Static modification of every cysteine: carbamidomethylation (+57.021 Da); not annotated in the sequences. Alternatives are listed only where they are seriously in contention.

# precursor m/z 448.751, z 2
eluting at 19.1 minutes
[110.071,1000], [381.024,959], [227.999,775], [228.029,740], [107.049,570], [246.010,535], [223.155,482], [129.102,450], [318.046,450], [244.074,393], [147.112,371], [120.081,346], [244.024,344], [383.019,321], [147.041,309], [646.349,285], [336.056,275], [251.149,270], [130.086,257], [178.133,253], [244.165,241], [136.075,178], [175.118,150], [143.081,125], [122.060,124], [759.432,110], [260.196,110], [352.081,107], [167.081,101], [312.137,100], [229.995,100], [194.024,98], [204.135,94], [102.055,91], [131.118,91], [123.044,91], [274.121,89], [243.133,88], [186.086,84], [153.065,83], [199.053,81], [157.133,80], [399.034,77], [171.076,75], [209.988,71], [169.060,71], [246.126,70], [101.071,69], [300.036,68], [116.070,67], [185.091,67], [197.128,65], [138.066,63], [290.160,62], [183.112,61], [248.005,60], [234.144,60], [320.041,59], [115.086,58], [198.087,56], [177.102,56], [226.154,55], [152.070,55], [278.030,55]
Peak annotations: 147.11 (y1+), 260.20 (y2+), 646.35 (y6+), 759.43 (y7+), 251.15 (b2+), 129.10 (y1-H2O+), 130.09 (y1-NH3+), 290.16 (b3-H2O+), 223.16 (a2+), 101.07 (imm Q), 110.07 (imm H)
Plausible peptides:
* HIGQSNIK, 98%
PTMs: none | Theoretical neutral mass: 895.4876 Da | Observed mass: 895.487 Da | Order not shown by the fragments: G3-N6

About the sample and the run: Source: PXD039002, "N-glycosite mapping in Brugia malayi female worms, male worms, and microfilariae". The sample comes from Brugia malayi. The study maps N-linked glycosylation sites across the proteome of the filarial parasite Brugia malayi at three host stages: adult female worms, adult male worms and microfilariae. Tryptic peptides were deglycosylated with PNGase F in 18O water, either without enrichment (total) or after Fbs1-GYR enrichment of N-glycopeptides. Each stage sample was a pooled lysate analysed in technical triplicate. The peptides come from proteins digested with trypsin. MS instrument: Q Exactive | fragmentation: HCD.